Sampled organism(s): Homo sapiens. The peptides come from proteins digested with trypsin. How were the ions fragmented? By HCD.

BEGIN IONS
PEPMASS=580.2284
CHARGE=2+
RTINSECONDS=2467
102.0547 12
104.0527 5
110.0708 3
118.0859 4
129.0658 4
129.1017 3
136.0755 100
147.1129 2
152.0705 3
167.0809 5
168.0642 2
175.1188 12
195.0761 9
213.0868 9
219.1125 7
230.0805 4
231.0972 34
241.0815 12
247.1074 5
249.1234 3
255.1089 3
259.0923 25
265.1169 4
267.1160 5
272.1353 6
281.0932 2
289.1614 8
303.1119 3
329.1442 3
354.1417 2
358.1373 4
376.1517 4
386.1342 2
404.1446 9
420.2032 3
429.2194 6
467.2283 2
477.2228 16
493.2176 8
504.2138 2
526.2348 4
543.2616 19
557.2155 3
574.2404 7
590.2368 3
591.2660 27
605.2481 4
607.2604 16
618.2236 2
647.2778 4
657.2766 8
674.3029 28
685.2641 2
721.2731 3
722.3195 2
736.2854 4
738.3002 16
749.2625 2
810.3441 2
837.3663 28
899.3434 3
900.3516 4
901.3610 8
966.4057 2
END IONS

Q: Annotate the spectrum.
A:
102.0547,a1+
104.0527,immonium M
136.0755,immonium Y
175.1188,y1+
231.0972,a2+
241.0815,b2-H2O+
259.0923,b2+
272.1353,y2-NH3+
289.1614,y2+
303.1119,internal NGM
404.1446,b3-H2O+
420.2032,y3+
477.2228,y4+
574.2404,y5-NH3+
591.2660,y5+
674.3029,y6-CH4SO+
721.2731,y6-NH3+
738.3002,y6+
837.3663,y7-CH4SO+
901.3610,y7+
966.4057,y8-CH4SO+

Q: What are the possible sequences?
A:
- EEYM[+15.9949]NGMNR (0.90)
- EEYMNGM[+15.9949]NR (0.10)
Positional isomers that this scan does not fully resolve.